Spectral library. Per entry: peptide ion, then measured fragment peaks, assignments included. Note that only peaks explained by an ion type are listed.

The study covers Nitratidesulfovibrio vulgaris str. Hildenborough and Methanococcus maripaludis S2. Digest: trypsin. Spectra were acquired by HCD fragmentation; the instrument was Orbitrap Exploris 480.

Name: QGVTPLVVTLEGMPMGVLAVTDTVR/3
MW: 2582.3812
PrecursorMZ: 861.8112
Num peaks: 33
102.056 8 imm E
104.053 23 imm M
175.120 7 y1
201.106 11 int MP-CO
215.141 9 int TL
229.102 8 int MP
285.158 9 b3
286.122 19 int GMP
375.239 11 y3
385.191 14 int PMGV
386.205 8 b4
490.263 8 y4
498.278 9 int PMGVL
591.313 25 y5
596.345 8 b6
629.849 33 y12^2+
678.385 8 b7-NH3
690.384 31 y6
695.410 21 b7
761.420 50 y7
794.478 20 b8
874.507 49 y8
877.522 11 b9-H2O
878.512 7 b9-NH3
895.531 10 b9
973.580 10 y9
1008.610 10 b10
1030.601 33 y10
1161.637 13 y11
1194.683 19 b12
1258.691 100 y12
1325.722 13 b13
1446.766 9 y14
How sure: 99%